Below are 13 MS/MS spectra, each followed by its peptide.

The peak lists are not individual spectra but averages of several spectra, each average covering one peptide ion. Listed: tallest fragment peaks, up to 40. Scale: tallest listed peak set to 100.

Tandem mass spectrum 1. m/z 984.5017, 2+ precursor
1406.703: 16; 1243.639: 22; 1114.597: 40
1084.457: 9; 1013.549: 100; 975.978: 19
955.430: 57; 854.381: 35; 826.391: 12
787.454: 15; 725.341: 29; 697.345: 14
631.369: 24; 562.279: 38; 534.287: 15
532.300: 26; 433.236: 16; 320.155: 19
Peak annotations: 532.300: y5; 631.369: y6 +V; 787.454: y8 +GV; 1013.549: y10 +PE; 1114.597: y11 +T; 1243.639: y12 +E; 1406.703: y13 +Y; 320.155: b3 +GYV; 433.236: b4 +L; 562.279: b5 +E; 725.341: b6 +Y; 854.381: b7 +E; 955.430: b8 +T; 534.287: a5; 697.345: a6; 826.391: a7; 975.978: parent-NH3++
Peptide: GYVLEYETPEGVVSVQAK
Certainty: high, 99%
Runners-up: none close
Stretches of unproven order: G1-V3, P9-E10, G11-V12, S14-K18

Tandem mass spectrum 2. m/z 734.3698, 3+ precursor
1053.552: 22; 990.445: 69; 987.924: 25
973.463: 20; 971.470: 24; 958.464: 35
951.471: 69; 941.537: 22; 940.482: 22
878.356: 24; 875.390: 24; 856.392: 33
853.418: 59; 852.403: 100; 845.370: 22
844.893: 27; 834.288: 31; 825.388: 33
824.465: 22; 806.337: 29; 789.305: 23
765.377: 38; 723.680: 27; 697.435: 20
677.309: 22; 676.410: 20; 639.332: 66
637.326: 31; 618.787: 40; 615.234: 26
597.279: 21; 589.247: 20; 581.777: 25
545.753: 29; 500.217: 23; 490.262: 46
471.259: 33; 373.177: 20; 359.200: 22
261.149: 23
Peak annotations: 490.262: y4; 637.326: y5 +F; 765.377: y6 +Q; 852.403: y7 +S; 951.471: y8 +V; 261.149: b2 +IF; 875.390: b7; 373.177: y3-H2O; 500.217: internal PLC[Carbamidomethyl]E; 615.234: internal PLC[Carbamidomethyl]ED; 853.418: y7 isotope
Peptide: IFPLC[Carbamidomethyl]EDYVLVSQFVESR
Certainty: fairly high, 90%
Runners-up: none close
Stretches of unproven order: I1-F2, P3-D7, Y8-L10, V15-R18

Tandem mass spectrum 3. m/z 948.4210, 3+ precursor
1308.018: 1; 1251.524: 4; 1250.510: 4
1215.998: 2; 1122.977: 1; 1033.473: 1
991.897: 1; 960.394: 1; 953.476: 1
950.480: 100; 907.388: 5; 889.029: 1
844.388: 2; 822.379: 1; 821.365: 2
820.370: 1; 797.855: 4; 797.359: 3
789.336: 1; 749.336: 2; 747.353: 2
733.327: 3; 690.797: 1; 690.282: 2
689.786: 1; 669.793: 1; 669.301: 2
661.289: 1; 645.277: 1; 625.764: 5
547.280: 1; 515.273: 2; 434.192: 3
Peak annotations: 434.192: y4; 547.280: y5 +I; 749.336: y7 +SD; 820.370: y8 +A; 907.388: y9 +S; 1250.510: y12 +PDM; 625.764: y12++; 689.786: y13++ +Q; 789.336: y15++ +AQ; 1215.998: y24++; 645.277: y6-NH3; 844.388: b9-H2O; 690.282: y13++ isotope; 1251.524: y12 isotope
Peptide: IVAETSSSSSTSEAQQPDMSASDIGDSR
Certainty: fairly high, 90%
Runners-up: none close
Stretches of unproven order: I1-E4, T5-E13, A14-Q15, P17-M19, S22-D23, G25-R28

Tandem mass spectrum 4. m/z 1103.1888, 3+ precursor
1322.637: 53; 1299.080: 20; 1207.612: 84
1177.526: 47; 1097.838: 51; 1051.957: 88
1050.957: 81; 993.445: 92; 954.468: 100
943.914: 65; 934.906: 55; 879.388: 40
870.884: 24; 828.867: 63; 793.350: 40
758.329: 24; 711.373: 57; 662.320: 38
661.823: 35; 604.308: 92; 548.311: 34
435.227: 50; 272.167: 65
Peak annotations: 272.167: y2 +PR; 435.227: y3 +Y; 548.311: y4 +L; 711.373: y5 +Y; 954.468: y7 +GW; 1207.612: y10 +PGV; 604.308: y10++; 1322.637: y11 +D; 661.823: y11++; 793.350: b13++; 828.867: b14++ +A; 879.388: b15++ +T; 943.914: b16++ +E; 993.445: b17++ +V; 1050.957: b18++ +D; 1177.526: b21++ +PGV; 1299.080: b23++ +GW; 870.884: b15-NH3++; 934.906: b16-H2O++; 662.320: y11++ isotope
Peptide: IEQAHVEQWMDFAATEVDPGVGWYLYPR
Certainty: fairly high, 90%
Runners-up: none close
Stretches of unproven order: I1-A13, P19-V21, G22-W23, P27-R28

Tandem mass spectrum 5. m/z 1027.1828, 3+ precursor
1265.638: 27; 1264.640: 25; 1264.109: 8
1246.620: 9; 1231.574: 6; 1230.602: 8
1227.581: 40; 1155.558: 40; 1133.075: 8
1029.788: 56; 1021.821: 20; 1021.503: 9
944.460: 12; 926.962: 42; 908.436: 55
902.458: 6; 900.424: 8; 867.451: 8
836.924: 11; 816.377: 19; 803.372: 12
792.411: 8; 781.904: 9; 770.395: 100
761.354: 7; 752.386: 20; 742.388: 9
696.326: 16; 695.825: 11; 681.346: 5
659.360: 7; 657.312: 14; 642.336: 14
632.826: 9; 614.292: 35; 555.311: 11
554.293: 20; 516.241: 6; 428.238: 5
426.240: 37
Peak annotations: 426.240: y4; 554.293: y5 +Q; 816.377: y7 +MM; 1227.581: y11; 614.292: y11++; 695.825: y12++ +Y; 803.372: y14++ +SQ; 908.436: y16++ +PL; 1155.558: y21++; 555.311: b6; 642.336: b7 +S; 770.395: b8 +Q; 867.451: b9 +P; 1264.640: b13; 752.386: b8-H2O; 1246.620: b13-H2O; 1021.503: parent-NH3+++; 696.326: y12++ isotope; 1021.821: parent-NH3+++ isotope; 1265.638: b13 isotope
Peptide: LAAIADSQPPQTAPLSQYPSNLMMQPGPR
Certainty: fairly high, 90%
Runners-up: none close
Taxon: Zea mays
Stretches of unproven order: L1-D6, P10-A13, P14-L15, S16-Q17, P19-L22, P26-R29

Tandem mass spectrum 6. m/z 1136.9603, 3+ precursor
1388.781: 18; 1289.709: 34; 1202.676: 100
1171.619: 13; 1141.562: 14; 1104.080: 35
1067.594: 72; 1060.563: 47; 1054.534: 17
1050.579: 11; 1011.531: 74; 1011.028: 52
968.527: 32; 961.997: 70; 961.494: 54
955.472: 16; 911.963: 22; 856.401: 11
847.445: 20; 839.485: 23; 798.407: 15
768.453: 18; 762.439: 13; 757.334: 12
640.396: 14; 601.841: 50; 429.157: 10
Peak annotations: 762.439: y6; 1202.676: y10; 601.841: y10++; 1289.709: y11 +S; 1388.781: y12 +V; 1171.619: y21++; 640.396: b6; 768.453: b7 +Q; 839.485: b8 +A; 968.527: b9 +E; 1067.594: b10 +V; 429.157: internal PSED
Peptide: IVTVLNQAEVPSEDVVEVVVSPPFVFLQQVK
Certainty: fairly high, 90%
Runners-up: none close
Stretches of unproven order: I1-N6, P11-V19, P22-V25, F26-K31

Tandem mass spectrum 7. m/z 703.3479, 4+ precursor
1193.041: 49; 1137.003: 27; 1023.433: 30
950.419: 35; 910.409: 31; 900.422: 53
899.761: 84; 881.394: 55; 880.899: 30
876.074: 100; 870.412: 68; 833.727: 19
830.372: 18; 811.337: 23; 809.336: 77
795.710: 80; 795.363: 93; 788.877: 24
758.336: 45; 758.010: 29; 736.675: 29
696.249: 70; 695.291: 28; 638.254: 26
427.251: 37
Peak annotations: 696.249: y6; 809.336: y7 +I; 1023.433: y9 +DV; 638.254: y11++ +HD; 830.372: y15++; 880.899: y16++ +T; 795.363: y21+++; 876.074: y23+++ +EI; 899.761: y24+++ +A; 427.251: b4; 795.710: y21+++ isotope; 881.394: y16++ isotope
Peptide: LAEIIEMIHTASLIHDDVIDDSGM[Oxidation]R
Certainty: fairly high, 90%
Runners-up: none close
Stretches of unproven order: E3-I4, I5-H9, A11-I14, H15-D16, D17-V18, D20-R25

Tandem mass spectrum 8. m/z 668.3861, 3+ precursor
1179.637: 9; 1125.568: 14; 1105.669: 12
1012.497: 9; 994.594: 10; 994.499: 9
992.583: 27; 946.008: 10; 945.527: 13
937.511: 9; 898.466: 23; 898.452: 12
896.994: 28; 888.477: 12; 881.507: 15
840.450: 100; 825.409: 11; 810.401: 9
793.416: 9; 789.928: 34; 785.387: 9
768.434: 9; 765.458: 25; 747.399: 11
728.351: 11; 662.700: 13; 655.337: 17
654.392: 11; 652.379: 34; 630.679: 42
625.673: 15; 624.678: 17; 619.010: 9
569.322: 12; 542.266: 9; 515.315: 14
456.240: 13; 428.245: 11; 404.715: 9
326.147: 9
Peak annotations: 515.315: y4; 652.379: y5 +H; 765.458: y6 +L; 992.583: y8 +NL; 1105.669: y9 +L; 789.928: y13++; 840.450: y14++ +T; 896.994: y15++ +I; 945.527: y16++ +P; 630.679: y16+++; 898.466: b8; 1125.568: b10 +LN; 888.477: y15-NH3++; 662.700: parent-NH3+++
Peptide: IPITSWEALNLLHLQVR
Certainty: high, 99%
Runners-up: none close
Stretches of unproven order: S5-A8, L14-R17

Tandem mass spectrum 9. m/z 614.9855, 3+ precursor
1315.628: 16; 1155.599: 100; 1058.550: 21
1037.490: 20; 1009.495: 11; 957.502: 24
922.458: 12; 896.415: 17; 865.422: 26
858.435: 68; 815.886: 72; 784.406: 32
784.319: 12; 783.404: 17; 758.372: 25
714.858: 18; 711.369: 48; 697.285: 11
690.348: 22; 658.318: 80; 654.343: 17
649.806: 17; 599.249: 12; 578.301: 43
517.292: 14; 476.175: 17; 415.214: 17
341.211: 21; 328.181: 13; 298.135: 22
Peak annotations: 517.292: y4; 654.343: y5 +H; 711.369: y6 +G; 858.435: y7 +F; 957.502: y8 +V; 1058.550: y9 +T; 1155.599: y10 +P; 578.301: y10++; 1315.628: y11 +C[Carbamidomethyl]; 658.318: y11++; 714.858: y12++ +I; 758.372: y13++ +S; 815.886: y14++ +D; 865.422: y15++ +V; 328.181: b3 +IVD; 415.214: b4 +S; 649.806: y11-NH3++; 476.175: internal DSIC[Carbamidomethyl]
Peptide: IVDSIC[Carbamidomethyl]PTVFGHQEIK
Certainty: high, 99%
Runners-up: none close
Stretches of unproven order: Q13-K16

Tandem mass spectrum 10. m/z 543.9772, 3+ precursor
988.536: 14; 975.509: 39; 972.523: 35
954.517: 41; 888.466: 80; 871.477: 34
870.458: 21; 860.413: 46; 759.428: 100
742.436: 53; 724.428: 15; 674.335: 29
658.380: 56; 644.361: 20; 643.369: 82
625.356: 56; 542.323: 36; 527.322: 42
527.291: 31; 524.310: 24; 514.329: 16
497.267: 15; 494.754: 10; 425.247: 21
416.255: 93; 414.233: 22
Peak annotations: 416.255: y4; 658.380: y6 +LE; 759.428: y7 +T; 888.466: y8 +E; 542.323: b5; 643.369: b6 +T; 742.436: b7 +V; 871.477: b8 +E; 972.523: b9 +T; 527.291: y5-H2O; 870.458: y8-H2O; 425.247: b4-H2O; 524.310: b5-H2O; 625.356: b6-H2O; 724.428: b7-H2O; 954.517: b9-H2O; 514.329: a5; 414.233: internal QSVV; 644.361: b6 isotope
Peptide: KQSVVTVETLEGALR
Certainty: fairly high, 90%
Runners-up: none close
Stretches of unproven order: K1-V5, L10-E11, G12-R15

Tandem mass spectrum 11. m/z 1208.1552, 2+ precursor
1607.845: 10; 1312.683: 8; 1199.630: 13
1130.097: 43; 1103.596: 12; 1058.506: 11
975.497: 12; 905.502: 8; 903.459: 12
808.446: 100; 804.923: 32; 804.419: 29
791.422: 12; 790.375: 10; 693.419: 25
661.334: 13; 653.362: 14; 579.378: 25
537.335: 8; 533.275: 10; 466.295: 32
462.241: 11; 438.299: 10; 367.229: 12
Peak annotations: 462.241: y3 +TWR; 533.275: y4 +A; 661.334: y5 +Q; 790.375: y6 +E; 903.459: y7 +L; 1312.683: y12; 1607.845: y15 +PPT; 804.419: y15++; 975.497: y18++ +LND; 1130.097: y21++ +PLV; 367.229: b4; 466.295: b5 +V; 579.378: b6 +L; 693.419: b7 +N; 808.446: b8 +D; 905.502: b9 +P; 1103.596: b11 +PT; 791.422: b8-NH3; 438.299: a5; 1199.630: parent-NH3++; 537.335: internal PLVLN; 804.923: y15++ isotope
Peptide: GVPLVLNDPPTPAGLALEQATWR
Certainty: high, 99%
Runners-up: none close
Stretches of unproven order: G1-V2, P3-L4, P10-T11, P12-A16, T21-R23

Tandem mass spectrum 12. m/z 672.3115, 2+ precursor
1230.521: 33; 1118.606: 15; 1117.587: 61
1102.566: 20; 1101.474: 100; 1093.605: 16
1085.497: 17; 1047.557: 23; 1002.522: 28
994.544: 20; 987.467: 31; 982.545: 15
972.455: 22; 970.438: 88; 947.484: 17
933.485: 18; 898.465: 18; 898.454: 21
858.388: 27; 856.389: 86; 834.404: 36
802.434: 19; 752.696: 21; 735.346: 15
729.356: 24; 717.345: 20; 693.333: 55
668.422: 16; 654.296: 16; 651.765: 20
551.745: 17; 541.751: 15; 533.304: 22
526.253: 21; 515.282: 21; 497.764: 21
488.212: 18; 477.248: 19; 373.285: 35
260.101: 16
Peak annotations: 533.304: y4; 693.333: y5 +C[Carbamidomethyl]; 856.389: y6 +Y; 970.438: y7 +N; 1101.474: y8 +M; 1230.521: y9 +E; 488.212: b4
Peptide: IEMNYC[Carbamidomethyl]C[Carbamidomethyl]ILK
Certainty: high, 99%
Runners-up: none close
Stretches of unproven order: C7-K10

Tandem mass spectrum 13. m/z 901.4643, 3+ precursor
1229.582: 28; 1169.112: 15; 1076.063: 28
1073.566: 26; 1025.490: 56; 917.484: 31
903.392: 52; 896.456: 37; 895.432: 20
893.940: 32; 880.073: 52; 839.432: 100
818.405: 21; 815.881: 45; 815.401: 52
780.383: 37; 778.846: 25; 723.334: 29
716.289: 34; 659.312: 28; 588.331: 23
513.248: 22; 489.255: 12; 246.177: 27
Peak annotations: 246.177: y2 +VK; 489.255: y5 +GAD; 588.331: y6 +V; 818.405: y8 +TE; 917.484: y9 +V; 1073.566: y11 +GV; 839.432: y17++; 716.289: b6; 1025.490: b9 +PLV; 513.248: b9++; 723.334: b13++; 815.401: b15++ +IA; 895.432: parent-H2O+++
Peptide: HNDSVYPLVPGHEIAGVVTEVGADVK
Certainty: fairly high, 90%
Runners-up: none close
Stretches of unproven order: H1-Y6, P7-V9, P10-E13, I14-A15, G16-V17, T19-E20, G22-D24, V25-K26

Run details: The sample analysed here came from Zea mays. Fragmentation used: CID.